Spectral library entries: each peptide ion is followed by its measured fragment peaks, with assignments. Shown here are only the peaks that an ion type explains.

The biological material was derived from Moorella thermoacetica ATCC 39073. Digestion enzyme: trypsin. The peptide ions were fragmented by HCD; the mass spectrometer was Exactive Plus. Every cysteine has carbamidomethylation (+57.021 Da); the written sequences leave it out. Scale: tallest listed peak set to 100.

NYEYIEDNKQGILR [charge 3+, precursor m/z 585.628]
136.075 100 immonium Y
158.092 11 y1-NH3
175.119 65 y1
250.118 79 a2
261.086 13 b2-NH3
278.113 22 b2
288.202 10 y2
407.154 16 b3
414.755 28 y7++
458.307 27 y4
472.270 19 y8++
527.785 17 y9-H2O++
536.790 17 y9++
593.332 15 y10++
674.863 20 y11++
730.382 10 y12-H2O++
739.382 10 y12++
828.504 32 y7
943.530 36 y8
1054.564 8 y9-H2O
1072.570 32 y9
Match confidence: 99%

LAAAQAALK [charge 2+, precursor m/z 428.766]
84.045 2 immonium Q-NH3
84.081 4 immonium K-NH3
86.097 100 immonium L/I
101.071 5 immonium Q
115.087 6 int(AA-CO)
129.103 7 y1-H2O
130.086 6 y1-NH3
143.081 6 int(AA)
147.113 10 y1
157.134 49 a2
185.128 33 b2
200.103 3 int(AQ)
214.119 2 int(AAA)
256.165 4 b3
260.197 4 y2
271.140 7 int(AAQ)
327.201 2 b4
331.234 5 y3
342.177 7 int(AAAQ)
402.271 6 y4
438.235 2 b5-NH3
455.261 1 b5
509.277 1 b6-NH3
513.303 3 y5-NH3
526.297 3 b6
530.330 5 y5
601.366 9 y6
672.403 25 y7
743.440 12 y8
Match confidence: 99%

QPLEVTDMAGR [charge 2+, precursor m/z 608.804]
84.045 16 immonium E-H2O
86.097 100 immonium L/I
101.071 15 a1
102.055 10 immonium E
112.087 8 immonium R-NH3
157.108 4 y1-H2O
158.092 9 y1-NH3
175.119 47 y1
208.108 21 b2-H2O
209.091 7 b2-NH3
226.119 5 b2
232.141 6 y2
303.177 4 y3
434.218 18 y4
451.219 7 b4-NH3
650.292 26 y6
749.357 18 y7
765.380 5 b7-H2O
878.405 8 y8
991.490 13 y9
Match confidence: 99%

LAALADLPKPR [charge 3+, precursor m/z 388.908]
84.081 7 immonium K-NH3
86.097 100 immonium L/I
112.087 3 immonium R-NH3
115.087 4 int(AA-CO)
143.082 2 int(AA)
157.108 1 y1-H2O
157.134 29 a2
158.092 4 y1-NH3
175.119 53 y1
183.149 5 int(LP-CO)
185.129 17 b2
211.144 3 int(LP)
226.154 2 int(PK)
249.163 3 y4++
256.165 5 b3
272.172 3 y2
300.155 5 int(LAD)
305.706 2 y5++
363.218 1 y6++
398.737 5 y7++
455.279 5 y8++
482.288 2 y9-NH3++
490.798 3 y9++
497.319 18 y4
526.316 1 y10++
610.404 9 y5
725.430 6 y6
796.466 9 y7
Match confidence: 99%